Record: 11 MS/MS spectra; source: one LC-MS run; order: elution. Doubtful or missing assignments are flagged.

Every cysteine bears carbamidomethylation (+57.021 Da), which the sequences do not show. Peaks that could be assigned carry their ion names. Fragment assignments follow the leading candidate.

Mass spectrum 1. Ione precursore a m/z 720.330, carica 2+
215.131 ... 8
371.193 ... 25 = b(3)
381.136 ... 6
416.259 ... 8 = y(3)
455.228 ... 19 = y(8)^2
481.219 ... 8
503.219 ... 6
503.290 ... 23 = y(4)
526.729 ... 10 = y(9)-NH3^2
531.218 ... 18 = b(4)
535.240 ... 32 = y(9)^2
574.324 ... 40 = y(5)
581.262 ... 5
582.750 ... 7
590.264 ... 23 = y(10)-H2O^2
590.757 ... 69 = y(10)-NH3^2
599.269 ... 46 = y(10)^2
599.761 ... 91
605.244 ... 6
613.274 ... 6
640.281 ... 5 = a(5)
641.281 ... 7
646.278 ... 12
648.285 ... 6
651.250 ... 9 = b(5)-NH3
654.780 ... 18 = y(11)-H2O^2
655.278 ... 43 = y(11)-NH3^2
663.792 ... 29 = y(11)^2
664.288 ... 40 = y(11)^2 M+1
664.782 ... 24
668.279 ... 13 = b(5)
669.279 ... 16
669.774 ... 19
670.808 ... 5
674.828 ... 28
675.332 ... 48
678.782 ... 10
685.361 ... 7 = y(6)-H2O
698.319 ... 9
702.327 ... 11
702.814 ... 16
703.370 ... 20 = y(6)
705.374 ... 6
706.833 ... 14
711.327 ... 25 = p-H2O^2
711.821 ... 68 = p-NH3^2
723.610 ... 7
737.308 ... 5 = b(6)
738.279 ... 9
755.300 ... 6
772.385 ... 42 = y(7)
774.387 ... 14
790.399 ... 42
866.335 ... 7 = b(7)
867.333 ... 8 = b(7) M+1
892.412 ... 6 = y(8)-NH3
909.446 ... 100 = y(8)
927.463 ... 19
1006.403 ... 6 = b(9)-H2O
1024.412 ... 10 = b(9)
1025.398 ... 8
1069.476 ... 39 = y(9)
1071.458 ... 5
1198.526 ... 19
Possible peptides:
- LEQCHS(-h2o)EASLQR (prob. 70%)
- LEQCHSE(-h2o)ASLQR (prob. 15%)
Measured neutral mass: 1438.645 Da

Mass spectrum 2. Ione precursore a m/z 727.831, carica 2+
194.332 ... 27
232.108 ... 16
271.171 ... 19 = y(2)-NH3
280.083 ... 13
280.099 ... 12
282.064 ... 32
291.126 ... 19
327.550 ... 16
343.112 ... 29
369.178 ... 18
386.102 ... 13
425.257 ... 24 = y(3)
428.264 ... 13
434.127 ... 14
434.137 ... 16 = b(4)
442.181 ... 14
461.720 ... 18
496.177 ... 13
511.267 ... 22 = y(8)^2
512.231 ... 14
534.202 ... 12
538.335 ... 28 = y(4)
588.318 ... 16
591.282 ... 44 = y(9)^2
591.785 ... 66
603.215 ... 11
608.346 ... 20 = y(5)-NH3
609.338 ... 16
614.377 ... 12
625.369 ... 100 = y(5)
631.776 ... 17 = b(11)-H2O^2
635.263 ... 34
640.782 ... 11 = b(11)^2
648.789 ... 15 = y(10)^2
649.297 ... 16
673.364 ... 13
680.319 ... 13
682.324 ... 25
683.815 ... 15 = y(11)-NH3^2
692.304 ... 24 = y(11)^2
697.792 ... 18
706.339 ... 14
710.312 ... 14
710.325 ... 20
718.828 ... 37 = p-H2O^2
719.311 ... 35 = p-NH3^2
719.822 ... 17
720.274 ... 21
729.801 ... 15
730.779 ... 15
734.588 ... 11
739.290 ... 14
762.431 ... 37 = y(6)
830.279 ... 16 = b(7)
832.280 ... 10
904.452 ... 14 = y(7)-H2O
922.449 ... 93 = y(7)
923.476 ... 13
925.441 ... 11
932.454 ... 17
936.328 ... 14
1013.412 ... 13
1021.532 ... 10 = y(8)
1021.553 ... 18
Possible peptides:
- ASDCVCHSLHLR (prob. 99%)
Measured neutral mass: 1453.647 Da

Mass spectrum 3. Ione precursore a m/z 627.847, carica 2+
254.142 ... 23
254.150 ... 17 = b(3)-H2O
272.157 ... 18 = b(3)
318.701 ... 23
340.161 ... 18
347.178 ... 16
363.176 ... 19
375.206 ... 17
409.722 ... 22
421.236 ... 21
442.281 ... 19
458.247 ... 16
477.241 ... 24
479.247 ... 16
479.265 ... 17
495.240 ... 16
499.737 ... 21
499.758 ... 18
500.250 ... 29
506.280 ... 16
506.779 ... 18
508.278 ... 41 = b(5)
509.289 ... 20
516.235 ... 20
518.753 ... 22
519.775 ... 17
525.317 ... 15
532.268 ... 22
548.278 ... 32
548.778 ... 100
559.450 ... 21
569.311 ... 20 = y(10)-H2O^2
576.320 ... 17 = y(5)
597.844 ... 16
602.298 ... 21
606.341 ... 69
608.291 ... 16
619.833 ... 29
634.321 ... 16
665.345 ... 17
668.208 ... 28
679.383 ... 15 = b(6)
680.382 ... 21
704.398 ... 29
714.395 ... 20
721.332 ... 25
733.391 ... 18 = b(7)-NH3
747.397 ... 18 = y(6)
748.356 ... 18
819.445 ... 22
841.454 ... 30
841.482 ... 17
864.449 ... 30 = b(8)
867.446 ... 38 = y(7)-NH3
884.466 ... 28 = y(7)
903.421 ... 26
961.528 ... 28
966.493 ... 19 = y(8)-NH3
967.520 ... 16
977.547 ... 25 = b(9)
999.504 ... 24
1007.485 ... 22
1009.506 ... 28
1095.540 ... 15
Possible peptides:
- VTAVHK(carb)ANIMK (prob. 60%)
- (carb)-VTAVHKANIMK (prob. 15%)
Measured neutral mass: 1253.679 Da

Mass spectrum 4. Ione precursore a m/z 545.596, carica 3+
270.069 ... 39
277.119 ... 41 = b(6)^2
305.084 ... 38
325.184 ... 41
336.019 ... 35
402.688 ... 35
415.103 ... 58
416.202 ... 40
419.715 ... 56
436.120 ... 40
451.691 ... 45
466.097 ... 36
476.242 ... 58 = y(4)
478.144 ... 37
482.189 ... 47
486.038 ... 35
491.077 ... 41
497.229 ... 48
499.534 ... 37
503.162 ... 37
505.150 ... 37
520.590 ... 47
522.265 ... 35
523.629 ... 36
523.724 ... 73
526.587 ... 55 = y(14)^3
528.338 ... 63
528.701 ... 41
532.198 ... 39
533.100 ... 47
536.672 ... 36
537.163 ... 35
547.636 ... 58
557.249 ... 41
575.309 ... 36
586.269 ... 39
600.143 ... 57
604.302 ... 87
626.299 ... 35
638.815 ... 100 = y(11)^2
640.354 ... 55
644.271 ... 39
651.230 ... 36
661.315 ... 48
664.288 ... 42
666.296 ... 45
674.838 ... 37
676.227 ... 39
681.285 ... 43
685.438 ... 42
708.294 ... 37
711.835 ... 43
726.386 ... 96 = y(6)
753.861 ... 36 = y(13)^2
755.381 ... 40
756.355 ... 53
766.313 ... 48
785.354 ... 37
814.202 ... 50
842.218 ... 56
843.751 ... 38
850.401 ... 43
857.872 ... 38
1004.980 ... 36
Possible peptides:
- GATEGHDLQHISNQK (prob. 60%)
Measured neutral mass: 1633.766 Da

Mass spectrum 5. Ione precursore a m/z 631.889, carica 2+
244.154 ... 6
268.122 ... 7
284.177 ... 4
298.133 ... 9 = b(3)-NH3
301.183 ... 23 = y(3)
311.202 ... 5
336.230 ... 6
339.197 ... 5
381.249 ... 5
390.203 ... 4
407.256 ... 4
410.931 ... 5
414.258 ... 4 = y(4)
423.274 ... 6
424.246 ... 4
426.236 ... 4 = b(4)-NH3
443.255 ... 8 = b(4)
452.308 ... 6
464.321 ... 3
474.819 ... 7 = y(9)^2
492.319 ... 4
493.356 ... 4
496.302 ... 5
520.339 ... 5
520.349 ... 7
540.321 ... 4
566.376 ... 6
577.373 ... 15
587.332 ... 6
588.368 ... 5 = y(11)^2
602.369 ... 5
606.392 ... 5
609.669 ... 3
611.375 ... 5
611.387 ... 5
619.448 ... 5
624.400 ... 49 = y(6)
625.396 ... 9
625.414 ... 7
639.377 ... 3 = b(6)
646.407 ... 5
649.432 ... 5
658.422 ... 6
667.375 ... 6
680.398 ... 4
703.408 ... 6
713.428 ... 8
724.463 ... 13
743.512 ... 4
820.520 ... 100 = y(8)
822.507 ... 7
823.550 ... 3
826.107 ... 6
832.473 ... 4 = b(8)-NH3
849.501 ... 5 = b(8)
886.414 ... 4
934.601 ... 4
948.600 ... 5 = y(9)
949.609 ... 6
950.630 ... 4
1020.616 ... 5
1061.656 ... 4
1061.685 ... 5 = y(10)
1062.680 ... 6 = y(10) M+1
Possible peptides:
- SNLKPVPLIGPK (prob. 99%)
Measured neutral mass: 1261.763 Da

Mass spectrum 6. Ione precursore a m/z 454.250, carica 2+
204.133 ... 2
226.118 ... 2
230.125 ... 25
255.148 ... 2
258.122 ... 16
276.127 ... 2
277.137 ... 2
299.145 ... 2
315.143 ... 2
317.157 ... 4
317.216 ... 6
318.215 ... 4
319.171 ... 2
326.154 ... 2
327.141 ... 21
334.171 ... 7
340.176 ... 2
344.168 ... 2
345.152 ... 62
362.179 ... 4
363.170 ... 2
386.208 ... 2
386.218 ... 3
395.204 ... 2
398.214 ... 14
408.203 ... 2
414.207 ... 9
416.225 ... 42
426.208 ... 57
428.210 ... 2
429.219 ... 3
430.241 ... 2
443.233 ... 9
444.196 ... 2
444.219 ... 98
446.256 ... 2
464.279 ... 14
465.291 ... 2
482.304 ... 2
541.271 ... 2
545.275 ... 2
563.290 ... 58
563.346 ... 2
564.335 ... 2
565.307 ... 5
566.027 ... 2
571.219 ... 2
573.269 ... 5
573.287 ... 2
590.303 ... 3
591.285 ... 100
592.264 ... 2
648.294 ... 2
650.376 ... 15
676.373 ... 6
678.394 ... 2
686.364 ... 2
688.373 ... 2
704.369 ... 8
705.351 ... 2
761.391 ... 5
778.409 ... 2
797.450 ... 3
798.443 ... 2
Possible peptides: unknown
Measured neutral mass: 906.485 Da

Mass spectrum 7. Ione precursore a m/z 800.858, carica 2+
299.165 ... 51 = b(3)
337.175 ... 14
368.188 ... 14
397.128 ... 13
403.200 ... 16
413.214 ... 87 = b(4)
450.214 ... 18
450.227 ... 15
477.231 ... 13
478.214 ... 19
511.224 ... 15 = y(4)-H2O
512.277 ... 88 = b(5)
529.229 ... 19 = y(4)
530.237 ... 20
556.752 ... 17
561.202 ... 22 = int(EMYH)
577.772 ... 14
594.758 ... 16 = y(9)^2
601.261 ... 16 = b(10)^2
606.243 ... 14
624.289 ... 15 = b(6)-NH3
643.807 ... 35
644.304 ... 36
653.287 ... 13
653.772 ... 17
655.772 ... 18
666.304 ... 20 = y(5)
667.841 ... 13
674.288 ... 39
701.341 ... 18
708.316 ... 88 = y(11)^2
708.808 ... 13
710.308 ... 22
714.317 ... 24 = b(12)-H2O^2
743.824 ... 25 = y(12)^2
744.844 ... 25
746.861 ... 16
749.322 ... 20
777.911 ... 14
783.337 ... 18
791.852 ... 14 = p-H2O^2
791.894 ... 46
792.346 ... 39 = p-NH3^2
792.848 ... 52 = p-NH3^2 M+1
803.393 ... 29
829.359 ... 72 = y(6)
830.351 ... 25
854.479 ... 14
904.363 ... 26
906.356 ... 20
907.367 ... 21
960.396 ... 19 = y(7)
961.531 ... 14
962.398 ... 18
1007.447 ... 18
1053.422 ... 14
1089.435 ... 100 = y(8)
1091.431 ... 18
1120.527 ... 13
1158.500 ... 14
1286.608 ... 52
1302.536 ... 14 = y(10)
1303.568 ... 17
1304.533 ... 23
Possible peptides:
- NALNVEMYHEIMH (prob. 99%)
Measured neutral mass: 1599.701 Da

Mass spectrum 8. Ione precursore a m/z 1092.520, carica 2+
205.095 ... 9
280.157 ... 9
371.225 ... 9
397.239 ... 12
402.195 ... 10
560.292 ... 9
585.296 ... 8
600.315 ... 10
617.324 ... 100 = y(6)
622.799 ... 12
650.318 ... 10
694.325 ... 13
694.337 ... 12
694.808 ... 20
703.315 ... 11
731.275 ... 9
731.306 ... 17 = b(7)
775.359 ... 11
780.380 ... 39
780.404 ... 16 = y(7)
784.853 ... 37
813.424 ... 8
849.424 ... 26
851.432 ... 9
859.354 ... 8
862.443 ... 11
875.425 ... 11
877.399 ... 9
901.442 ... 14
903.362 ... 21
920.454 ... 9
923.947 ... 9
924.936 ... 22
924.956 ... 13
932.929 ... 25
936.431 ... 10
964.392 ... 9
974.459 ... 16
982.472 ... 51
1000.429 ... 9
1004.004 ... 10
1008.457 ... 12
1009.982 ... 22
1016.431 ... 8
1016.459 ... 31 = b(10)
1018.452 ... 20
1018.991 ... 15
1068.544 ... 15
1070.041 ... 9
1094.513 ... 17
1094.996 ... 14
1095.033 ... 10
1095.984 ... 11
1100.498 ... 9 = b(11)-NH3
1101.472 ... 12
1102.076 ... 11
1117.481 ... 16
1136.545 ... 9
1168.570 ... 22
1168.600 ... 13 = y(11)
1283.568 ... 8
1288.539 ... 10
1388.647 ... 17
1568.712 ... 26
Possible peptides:
- TNSAENNTAITSTVYPSLVAM (prob. 40%)
Measured neutral mass: 2183.025 Da

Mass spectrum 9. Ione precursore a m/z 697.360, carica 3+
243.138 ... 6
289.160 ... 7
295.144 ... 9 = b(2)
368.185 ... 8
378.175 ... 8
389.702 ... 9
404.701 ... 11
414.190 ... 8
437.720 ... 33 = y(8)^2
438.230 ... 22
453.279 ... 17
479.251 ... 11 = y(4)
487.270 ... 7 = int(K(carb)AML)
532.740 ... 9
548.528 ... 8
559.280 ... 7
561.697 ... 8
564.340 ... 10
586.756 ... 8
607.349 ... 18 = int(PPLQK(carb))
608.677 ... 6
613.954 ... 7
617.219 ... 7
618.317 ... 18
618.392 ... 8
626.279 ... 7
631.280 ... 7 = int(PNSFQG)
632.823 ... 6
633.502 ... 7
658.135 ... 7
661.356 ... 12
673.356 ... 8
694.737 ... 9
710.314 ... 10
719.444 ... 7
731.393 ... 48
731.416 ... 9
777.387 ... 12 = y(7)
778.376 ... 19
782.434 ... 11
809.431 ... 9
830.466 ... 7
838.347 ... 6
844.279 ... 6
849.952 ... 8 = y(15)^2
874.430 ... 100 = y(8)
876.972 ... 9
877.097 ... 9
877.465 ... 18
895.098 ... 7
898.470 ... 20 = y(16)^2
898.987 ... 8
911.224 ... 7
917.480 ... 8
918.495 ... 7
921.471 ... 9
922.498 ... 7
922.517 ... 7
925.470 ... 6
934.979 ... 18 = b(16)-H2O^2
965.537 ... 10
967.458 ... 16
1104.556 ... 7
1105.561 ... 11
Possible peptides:
- FFPPLQK(carb)AMLPPNSFQGK (prob. 30%)
Measured neutral mass: 2089.058 Da

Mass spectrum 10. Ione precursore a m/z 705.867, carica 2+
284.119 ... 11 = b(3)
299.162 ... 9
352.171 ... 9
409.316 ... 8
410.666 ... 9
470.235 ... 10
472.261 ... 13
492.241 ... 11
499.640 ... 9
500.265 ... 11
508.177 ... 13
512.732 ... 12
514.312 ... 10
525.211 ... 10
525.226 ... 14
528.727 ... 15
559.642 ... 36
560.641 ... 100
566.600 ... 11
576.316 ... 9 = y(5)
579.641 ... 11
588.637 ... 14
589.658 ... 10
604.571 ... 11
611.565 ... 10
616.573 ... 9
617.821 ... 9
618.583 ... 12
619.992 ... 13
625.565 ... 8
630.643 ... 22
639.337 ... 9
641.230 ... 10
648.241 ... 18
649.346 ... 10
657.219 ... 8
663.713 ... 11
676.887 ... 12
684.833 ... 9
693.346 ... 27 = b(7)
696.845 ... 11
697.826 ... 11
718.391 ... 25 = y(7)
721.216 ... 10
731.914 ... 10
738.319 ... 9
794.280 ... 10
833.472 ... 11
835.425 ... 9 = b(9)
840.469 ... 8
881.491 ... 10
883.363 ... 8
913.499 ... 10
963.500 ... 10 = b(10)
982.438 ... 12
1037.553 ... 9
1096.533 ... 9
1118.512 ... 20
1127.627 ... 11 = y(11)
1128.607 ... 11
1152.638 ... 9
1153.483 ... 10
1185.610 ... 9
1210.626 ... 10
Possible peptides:
- PADPAQLAAQMLGK (prob. 30%)
Measured neutral mass: 1409.719 Da

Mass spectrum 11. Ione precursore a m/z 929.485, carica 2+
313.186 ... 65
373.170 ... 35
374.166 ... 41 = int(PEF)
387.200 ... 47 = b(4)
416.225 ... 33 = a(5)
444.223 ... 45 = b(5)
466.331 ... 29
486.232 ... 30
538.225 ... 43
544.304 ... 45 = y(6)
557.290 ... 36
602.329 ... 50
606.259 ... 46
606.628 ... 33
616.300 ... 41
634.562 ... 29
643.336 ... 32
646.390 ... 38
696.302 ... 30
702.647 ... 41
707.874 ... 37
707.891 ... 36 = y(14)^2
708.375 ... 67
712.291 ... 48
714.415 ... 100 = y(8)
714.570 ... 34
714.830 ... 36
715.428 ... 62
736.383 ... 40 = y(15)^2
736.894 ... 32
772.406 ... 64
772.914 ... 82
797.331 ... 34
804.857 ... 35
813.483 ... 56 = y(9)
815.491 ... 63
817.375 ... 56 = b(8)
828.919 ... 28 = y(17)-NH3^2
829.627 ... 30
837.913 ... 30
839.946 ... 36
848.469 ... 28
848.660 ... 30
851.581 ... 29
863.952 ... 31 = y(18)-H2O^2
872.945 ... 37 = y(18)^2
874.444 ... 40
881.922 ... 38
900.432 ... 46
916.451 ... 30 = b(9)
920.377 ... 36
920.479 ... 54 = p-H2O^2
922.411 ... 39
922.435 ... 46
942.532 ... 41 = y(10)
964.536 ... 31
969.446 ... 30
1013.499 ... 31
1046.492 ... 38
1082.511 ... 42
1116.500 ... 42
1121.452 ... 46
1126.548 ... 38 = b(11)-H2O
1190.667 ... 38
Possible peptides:
- LAMAGPEFVEVIGGLGAAR (prob. 85%)
Measured neutral mass: 1856.955 Da

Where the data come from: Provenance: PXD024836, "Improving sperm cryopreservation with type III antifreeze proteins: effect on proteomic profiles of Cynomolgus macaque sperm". Sample conditions: organism: Macaca fascicularis; material: sperm. Proteins were subjected to digestion with trypsin. The spectra were recorded on timsTOF Pro.